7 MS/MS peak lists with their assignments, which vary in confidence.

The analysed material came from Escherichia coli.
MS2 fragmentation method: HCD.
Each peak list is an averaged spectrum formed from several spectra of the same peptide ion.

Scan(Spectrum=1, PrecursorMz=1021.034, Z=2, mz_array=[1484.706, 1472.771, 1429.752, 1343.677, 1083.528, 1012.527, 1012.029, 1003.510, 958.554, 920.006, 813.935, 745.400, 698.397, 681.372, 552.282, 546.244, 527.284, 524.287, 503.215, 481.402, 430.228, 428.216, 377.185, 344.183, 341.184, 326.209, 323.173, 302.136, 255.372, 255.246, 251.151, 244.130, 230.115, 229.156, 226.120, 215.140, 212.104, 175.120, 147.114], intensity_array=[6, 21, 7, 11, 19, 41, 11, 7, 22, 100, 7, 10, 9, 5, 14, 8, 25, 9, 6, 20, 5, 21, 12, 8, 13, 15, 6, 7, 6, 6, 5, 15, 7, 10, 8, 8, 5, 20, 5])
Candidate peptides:
* SDVLHPYRDLFPQIGQR	fairly high
Monoisotopic mass: 2040.0541 Da | Cleavages seen: 7 of 16 | Residues the ladder does not order: S1-D2, P6-D9, L10-F11, P12-Q16
Explained peaks:
- y1, 175.120
- PQ internal, 226.120
- LH internal, 251.151
- b3, 302.136
- a5, 524.287
- b5, 552.282
- y6-NH3, 681.372
- y6, 698.397
- y12^2, 745.400
- y13^2, 813.935
- y15^2, 920.006
- y8, 958.554
- p-H2O^2, 1012.029
- p-NH3^2, 1012.527
- b9, 1083.528
- b11, 1343.677
- y12-NH3, 1472.771

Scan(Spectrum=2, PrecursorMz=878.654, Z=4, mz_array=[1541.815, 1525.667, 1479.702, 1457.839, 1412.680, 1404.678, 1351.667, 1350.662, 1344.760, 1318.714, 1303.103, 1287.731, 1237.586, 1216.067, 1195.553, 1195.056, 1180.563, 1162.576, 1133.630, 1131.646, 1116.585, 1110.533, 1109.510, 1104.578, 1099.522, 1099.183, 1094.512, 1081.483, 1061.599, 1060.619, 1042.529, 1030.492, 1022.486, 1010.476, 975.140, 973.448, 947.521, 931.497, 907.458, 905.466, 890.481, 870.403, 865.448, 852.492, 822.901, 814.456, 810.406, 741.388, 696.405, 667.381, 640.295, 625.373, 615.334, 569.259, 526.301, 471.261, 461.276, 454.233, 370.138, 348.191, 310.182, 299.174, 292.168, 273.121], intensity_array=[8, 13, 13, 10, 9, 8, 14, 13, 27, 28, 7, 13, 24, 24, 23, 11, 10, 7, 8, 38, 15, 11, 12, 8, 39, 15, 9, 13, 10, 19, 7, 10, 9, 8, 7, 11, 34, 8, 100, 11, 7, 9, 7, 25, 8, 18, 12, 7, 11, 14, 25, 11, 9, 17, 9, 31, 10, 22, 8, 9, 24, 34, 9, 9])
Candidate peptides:
* SQGN[Deamidated]MAVTYKPLSDSEWHELGASDPGLASGDYK	fairly high
Monoisotopic mass: 3510.5885 Da | Cleavages seen: 14 of 32 | Residues the ladder does not order: S1-Q2, N4-K10, P11-H18, G26-L27, S29-D31, Y32-K33
Explained peaks:
- b3, 273.121
- y2-H2O, 292.168
- y2, 310.182
- b4-H2O, 370.138
- y9^2, 454.233
- y5, 569.259
- y6, 640.295
- y8, 810.406
- y9, 907.458
- y10, 1022.486
- b10, 1081.483
- y31^3, 1099.522
- y11, 1109.510
- y12, 1180.563
- y23^2, 1216.067
- y13, 1237.586
- b24^2, 1303.103
- y14, 1350.662
- y14 M+1, 1351.667
- y15, 1479.702

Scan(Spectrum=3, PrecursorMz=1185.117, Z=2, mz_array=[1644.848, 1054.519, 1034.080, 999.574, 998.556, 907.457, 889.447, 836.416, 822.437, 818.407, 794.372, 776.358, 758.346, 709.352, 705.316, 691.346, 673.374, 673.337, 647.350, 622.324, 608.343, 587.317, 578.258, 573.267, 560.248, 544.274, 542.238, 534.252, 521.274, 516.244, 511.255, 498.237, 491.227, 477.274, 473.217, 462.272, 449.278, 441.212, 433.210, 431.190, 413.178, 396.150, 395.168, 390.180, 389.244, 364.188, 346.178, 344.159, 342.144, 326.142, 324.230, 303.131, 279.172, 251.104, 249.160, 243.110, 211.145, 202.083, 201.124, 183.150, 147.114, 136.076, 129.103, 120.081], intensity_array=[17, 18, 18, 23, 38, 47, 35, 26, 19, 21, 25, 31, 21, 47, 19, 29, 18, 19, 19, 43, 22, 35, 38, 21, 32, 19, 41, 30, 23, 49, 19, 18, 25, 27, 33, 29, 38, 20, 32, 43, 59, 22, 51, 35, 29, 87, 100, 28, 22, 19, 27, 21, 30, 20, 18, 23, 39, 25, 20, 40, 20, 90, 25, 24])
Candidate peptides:
* SNTPILVDGKDVMPEVN[Deamidated]AVLEK	fairly high
Monoisotopic mass: 2368.2196 Da | Cleavages seen: 6 of 21 | Residues the ladder does not order: S1-N2, P4-V7, D8-M13, P14-V19, L20-E21
Explained peaks:
- y1-H2O, 129.103
- y1, 147.114
- b2, 202.083
- b3, 303.131
- y3, 389.244
- b6-H2O, 608.343
- b8-H2O, 822.437
- y9, 999.574
- y19^2, 1034.080
- y15, 1644.848

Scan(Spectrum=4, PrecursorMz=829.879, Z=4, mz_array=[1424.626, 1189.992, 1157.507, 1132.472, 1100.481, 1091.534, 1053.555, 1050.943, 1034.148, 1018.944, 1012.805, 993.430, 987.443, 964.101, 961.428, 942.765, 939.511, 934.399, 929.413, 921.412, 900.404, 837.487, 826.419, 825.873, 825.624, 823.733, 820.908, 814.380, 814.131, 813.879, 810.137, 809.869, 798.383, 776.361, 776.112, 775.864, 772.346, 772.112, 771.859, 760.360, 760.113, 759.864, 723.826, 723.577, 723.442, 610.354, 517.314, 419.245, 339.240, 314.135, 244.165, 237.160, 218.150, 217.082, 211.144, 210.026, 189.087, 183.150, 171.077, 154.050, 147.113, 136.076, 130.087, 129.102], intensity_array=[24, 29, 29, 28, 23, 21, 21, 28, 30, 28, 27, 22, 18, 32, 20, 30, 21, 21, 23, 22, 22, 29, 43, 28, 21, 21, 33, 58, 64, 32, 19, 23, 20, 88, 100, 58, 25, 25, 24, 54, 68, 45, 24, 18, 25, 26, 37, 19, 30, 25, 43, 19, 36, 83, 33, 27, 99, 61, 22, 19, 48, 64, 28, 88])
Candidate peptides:
* SEPIKGDVLNYDEVM[Oxidation]ERM[Oxidation]DHFM[Oxidation]DWLAK	fairly high
Monoisotopic mass: 3315.4886 Da | Cleavages seen: 12 of 26 | Residues the ladder does not order: S1-E2, G6-V8, E13-D23, W24-L25
Explained peaks:
- y1-H2O, 129.102
- y1-NH3, 130.087
- imm Y, 136.076
- y1, 147.113
- a2, 189.087
- b2, 217.082
- y2, 218.150
- b3, 314.135
- PIK internal, 339.240
- y4, 517.314
- PIKGDV internal, 610.354
- b14-NH3^2, 771.859
- y25^4, 775.864
- y25^4 M+1, 776.112
- y25^4 M+2, 776.361
- p-CH4SO^4, 813.879
- p-CH4SO^4 M+1, 814.131
- p-CH4SO^4 M+2, 814.380
- p-NH3^4, 825.624
- p-NH3^4 M+1, 825.873
- b8, 826.419
- y22^3, 921.412
- b9, 939.511
- y15-CH4SO^2, 961.428
- y23^3, 964.101
- y15^2, 993.430
- y16-CH4SO^2, 1018.944
- y25^3, 1034.148
- y16^2, 1050.943
- b10, 1053.555
- y17-CH4SO^2, 1100.481
- y17^2, 1132.472

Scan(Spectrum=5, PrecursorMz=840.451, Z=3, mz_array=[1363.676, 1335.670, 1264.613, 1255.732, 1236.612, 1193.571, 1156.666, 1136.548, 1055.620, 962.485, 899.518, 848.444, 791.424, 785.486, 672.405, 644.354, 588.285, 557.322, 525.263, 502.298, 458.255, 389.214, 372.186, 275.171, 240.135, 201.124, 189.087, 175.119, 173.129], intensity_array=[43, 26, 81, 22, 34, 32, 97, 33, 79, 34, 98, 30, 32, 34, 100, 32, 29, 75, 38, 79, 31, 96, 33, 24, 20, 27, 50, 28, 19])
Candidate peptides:
* RGLMVSFGNSSGAVTGVNLGILNQK	high
Monoisotopic mass: 2518.3326 Da | Cleavages seen: 17 of 24 | Residues the ladder does not order: R1-M4, G16-N18, G20-I21, Q24-K25
Explained peaks:
- VT-CO internal, 173.129
- VT internal, 201.124
- y2, 275.171
- y3-NH3, 372.186
- y3, 389.214
- b4, 458.255
- y4, 502.298
- b10^2, 525.263
- b5, 557.322
- b12-H2O^2, 588.285
- b6, 644.354
- y6, 672.405
- y7, 785.486
- b7, 791.424
- b8, 848.444
- b9, 962.485
- y10, 1055.620
- b11, 1136.548
- y11, 1156.666
- b12, 1193.571
- a13, 1236.612
- y12, 1255.732
- b13, 1264.613
- a14, 1335.670
- b14, 1363.676

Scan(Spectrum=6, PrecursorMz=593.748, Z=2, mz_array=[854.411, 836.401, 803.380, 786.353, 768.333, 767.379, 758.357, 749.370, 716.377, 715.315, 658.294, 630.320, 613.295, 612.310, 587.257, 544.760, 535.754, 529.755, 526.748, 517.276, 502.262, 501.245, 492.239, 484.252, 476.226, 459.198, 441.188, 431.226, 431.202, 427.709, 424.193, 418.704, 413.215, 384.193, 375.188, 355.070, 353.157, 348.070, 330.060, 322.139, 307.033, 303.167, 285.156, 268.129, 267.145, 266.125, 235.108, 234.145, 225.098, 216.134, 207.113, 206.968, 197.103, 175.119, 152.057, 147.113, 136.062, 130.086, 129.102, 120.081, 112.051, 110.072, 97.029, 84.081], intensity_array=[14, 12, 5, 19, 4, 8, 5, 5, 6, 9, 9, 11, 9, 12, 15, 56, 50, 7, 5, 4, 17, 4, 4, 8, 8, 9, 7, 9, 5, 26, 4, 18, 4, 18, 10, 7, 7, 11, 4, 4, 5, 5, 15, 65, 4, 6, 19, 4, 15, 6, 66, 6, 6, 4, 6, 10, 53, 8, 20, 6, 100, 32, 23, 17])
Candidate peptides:
* SFSHQAGAS[Phospho]SK	medium
* SFSHQAGASS[Phospho]K	very low
Explained peaks (first sequence):
- imm K-NH3, 84.081
- imm H, 110.072
- imm F, 120.081
- y1-H2O, 129.102
- y1-NH3, 130.086
- y1, 147.113
- SH-CO internal, 197.103
- a2, 207.113
- y2-H2O, 216.134
- SH internal, 225.098
- y2, 234.145
- b2, 235.108
- HQ internal, 266.125
- y3-H3PO4, 303.167
- b3, 322.139
- SHQ internal, 353.157
- y8-H3PO4^2, 384.193
- SHQA internal, 424.193
- y9-H3PO4^2, 427.709
- a4, 431.202
- y5-H3PO4, 431.226
- b4-H2O, 441.188
- b4, 459.198
- y10-H3PO4^2, 501.245
- y6-H3PO4, 502.262
- p-H3PO4^2, 544.760
- b5, 587.257
- y7-H3PO4, 630.320
- b6, 658.294
- b7, 715.315
- a8, 758.357
- y8-H3PO4, 767.379
- b8, 786.353
- y9-H3PO4, 854.411

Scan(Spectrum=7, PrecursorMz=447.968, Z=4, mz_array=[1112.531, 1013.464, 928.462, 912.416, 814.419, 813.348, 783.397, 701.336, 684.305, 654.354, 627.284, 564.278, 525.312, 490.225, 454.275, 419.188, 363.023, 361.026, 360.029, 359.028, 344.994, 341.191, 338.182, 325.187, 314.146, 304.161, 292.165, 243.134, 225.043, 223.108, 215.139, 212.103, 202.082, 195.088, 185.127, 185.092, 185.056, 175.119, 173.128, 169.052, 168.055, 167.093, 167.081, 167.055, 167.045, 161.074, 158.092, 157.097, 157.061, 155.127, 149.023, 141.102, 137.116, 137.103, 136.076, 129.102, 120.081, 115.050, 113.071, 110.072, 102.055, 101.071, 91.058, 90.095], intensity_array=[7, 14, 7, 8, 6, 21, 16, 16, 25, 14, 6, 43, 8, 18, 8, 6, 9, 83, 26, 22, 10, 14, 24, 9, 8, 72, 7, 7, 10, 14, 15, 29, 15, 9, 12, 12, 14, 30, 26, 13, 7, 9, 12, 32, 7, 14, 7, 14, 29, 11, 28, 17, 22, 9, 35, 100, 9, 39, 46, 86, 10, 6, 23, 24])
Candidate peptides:
* SNPSYKVTVEGHADER	high
Monoisotopic mass: 1787.8438 Da | Cleavages seen: 11 of 15 | Residues the ladder does not order: S1-N2, P3-K6
Explained peaks:
- imm E, 102.055
- imm H, 110.072
- imm Y, 136.076
- y1-NH3, 158.092
- y1, 175.119
- b2-NH3, 185.056
- b2, 202.082
- y2, 304.161
- y5^2, 314.146
- y3, 419.188
- y4, 490.225
- y5, 627.284
- y6, 684.305
- y7, 813.348
- y8, 912.416
- y9, 1013.464
- y10, 1112.531